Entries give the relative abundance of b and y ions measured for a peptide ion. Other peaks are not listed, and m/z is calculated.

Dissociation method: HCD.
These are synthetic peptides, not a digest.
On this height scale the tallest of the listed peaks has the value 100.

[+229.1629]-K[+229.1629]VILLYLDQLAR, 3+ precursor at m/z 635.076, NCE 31
175.119=21 [y1]
246.156=3 [y2]
294.218=14 [b1(2+)]
343.752=31 [b2(2+)]
359.240=2 [y3]
400.294=73 [b3(2+)]
439.740=2 [y7(2+)]
456.836=73 [b4(2+)]
487.299=60 [y4]
513.378=72 [b5(2+)]
587.428=3 [b1]
594.910=43 [b6(2+)]
602.326=19 [y5]
651.452=23 [b7(2+)]
686.497=3 [b2]
708.965=100 [b8(2+)]
715.410=23 [y6]
772.994=28 [b9(2+)]
799.581=5 [b3]
829.536=11 [b10(2+)]
865.055=8 [b11(2+)]
878.473=43 [y7]
912.665=6 [b4]
991.557=35 [y8]
1025.749=5 [b5]
1104.641=33 [y9]
1188.812=2 [b6]
1217.725=13 [y10]
1316.794=6 [y11]
1416.923=2 [b8]

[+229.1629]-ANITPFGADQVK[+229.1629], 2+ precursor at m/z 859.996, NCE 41
301.207=39 [b1]
376.276=47 [y1]
415.250=100 [b2]
475.344=17 [y2]
528.334=41 [b3]
603.403=28 [y3]
629.382=38 [b4]
718.430=8 [y4]
789.467=4 [y5]
846.488=13 [y6]
873.503=4 [b6]
930.525=4 [b7]
993.557=5 [y7]
1001.562=2 [b8]
1090.609=20 [y8]
1116.589=7 [b9]
1191.657=3 [y9]
1244.647=2 [b10]

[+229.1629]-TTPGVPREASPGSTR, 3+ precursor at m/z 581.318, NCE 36
175.119=71 [y1]
259.140=26 [y5(2+)]
276.167=6 [y2]
331.218=26 [b1]
420.220=6 [y4]
432.266=40 [b2]
469.785=20 [b7(2+)]
517.273=40 [y5]
529.273=23 [y10(2+)]
534.306=11 [b8(2+)]
569.825=9 [b9(2+)]
586.340=100 [b4]
604.305=26 [y6]
607.318=3 [y12(2+)]
613.341=49 [b10(2+)]
655.844=46 [y13(2+)]
675.342=37 [y7]
685.408=86 [b5]
690.378=43 [b12(2+)]
706.368=26 [y14(2+)]
733.894=34 [b13(2+)]
784.418=31 [b14(2+)]
804.385=46 [y8]

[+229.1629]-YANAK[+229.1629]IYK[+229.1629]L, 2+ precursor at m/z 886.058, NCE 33
393.234=28 [b1]
464.271=19 [b2]
489.360=17 [y2]
560.350=10 [b6(2+)]
578.314=15 [b3]
597.405=9 [y6(2+)]
641.882=13 [b7(2+)]
649.351=6 [b4]
652.423=33 [y3]
654.426=15 [y7(2+)]
689.945=28 [y8(2+)]
765.507=12 [y4]
820.511=100 [b8(2+)]
1006.609=18 [b5]
1119.693=18 [b6]
1122.765=10 [y5]
1193.802=8 [y6]
1282.756=13 [b7]
1307.845=13 [y7]
1378.882=26 [y8]

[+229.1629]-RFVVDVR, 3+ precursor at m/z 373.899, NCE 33
175.119=17 [y1]
193.639=10 [b1(2+)]
267.173=4 [b2(2+)]
274.187=95 [y2]
316.708=6 [b3(2+)]
366.242=7 [b4(2+)]
386.271=1 [b1]
389.214=10 [y3]
423.755=100 [b5(2+)]
473.290=1 [b6(2+)]
488.283=6 [y4]
632.408=1 [b3]
734.420=1 [y6]

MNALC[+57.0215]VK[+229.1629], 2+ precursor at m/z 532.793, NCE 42
246.091=100 [b2]
317.128=63 [b3]
376.276=98 [y1]
475.344=57 [y2]
635.375=78 [y3]
748.459=22 [y4]
819.496=10 [y5]
933.539=1 [y6]

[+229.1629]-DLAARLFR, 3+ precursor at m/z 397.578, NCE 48
175.119=43 [y1]
322.187=14 [y2]
331.708=2 [y5(2+)]
345.197=100 [b1]
367.227=3 [y6(2+)]
378.732=8 [b5(2+)]
423.769=7 [y7(2+)]
435.271=14 [y3]
458.281=37 [b2]
529.318=21 [b3]
600.355=6 [b4]

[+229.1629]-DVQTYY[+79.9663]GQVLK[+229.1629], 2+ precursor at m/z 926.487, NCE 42
345.197=100 [b1]
376.276=53 [y1]
444.266=33 [b2]
489.360=28 [y2]
572.324=34 [b3]
588.428=10 [y3]
673.372=16 [b4]
716.487=3 [y4]
773.508=9 [y5]
836.435=10 [b5]
1016.538=2 [y6]
1079.465=2 [b6]
1136.486=2 [b7]
1179.601=1 [y7]
1264.545=3 [b8]
1280.649=1 [y8]

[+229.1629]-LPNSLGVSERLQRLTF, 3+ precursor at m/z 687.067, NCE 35
267.134=8 [y2]
343.254=54 [b1]
467.285=15 [y7(2+)]
641.382=23 [b4]
811.488=23 [b6]
858.973=100 [y15(2+)]